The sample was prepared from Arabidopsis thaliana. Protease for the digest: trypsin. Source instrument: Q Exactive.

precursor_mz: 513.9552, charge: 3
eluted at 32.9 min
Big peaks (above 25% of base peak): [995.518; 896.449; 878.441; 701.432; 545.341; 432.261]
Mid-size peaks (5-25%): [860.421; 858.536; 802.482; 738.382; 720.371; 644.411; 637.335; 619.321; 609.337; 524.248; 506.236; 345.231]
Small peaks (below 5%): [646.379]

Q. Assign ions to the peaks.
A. y4 = 432.26, y5 = 545.34, y6 = 644.41, y7 = 701.43, y8 = 802.48, b5 = 524.25, b6 = 637.34, b7 = 738.38, b9 = 896.45, b10 = 995.52, b5-18 = 506.24, b6-18 = 619.32, b7-18 = 720.37, b9-18 = 878.44, a6 = 609.34

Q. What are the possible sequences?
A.
* GLDHTLTTGVISGLR | 99%

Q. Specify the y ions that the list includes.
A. y4, y5, y6, y7 and y8.

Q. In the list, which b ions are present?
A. b5, b6, b7, b9 and b10.

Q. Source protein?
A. Protease Do-like 1, chloroplastic (DEGP1, O22609), residues 241 to 255 (other genes whose proteins hold it: 1).